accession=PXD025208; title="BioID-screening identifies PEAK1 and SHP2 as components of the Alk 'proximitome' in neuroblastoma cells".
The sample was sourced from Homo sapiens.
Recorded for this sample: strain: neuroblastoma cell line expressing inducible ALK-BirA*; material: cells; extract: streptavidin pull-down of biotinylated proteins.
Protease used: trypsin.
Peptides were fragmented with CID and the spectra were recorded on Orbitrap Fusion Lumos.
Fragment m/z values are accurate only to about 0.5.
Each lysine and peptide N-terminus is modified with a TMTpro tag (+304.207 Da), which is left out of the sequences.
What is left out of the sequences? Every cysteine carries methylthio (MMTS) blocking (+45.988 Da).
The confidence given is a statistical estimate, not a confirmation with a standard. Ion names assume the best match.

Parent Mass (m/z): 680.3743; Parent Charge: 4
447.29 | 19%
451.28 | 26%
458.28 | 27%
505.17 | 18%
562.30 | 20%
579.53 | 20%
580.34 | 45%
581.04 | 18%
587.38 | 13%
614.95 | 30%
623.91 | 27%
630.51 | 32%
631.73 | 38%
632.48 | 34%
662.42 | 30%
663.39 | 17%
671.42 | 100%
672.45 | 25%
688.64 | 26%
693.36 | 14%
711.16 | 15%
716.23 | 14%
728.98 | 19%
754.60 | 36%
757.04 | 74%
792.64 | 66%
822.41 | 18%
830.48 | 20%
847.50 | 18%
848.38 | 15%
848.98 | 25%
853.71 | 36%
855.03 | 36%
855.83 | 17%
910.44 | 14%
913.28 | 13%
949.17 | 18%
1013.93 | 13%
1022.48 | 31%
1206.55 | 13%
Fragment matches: y4 = 458.28, y7 = 830.48, y9++ = 688.64, y10++ = 757.04, y10+++ = 505.17, y11++ = 792.64, y14++ = 949.17, y15++ = 1013.93, b2 = 562.30, b3 = 693.36, b4 = 822.41, b6 = 1022.48, b8 = 1206.55, b10++ = 728.98, b11+++ = 630.51, b13+++ = 716.23, b14+++ = 754.60, y12++ or b17+++ = 848.98
Match: EQMEAEIAHLKQEN[+0.9840]GILR [0.85]
Formula: C105[13C]14H198N28[15N]4O37S | Monoisotopic mass: 2717.4667 Da | Mass error: +0.5 ppm | Intensity explained: 44% | Species: Homo sapiens | Neutral mass: 2717.468 Da | Residues the ladder does not order: E1-Q2, A5-E6, Q12-E13, G15-R18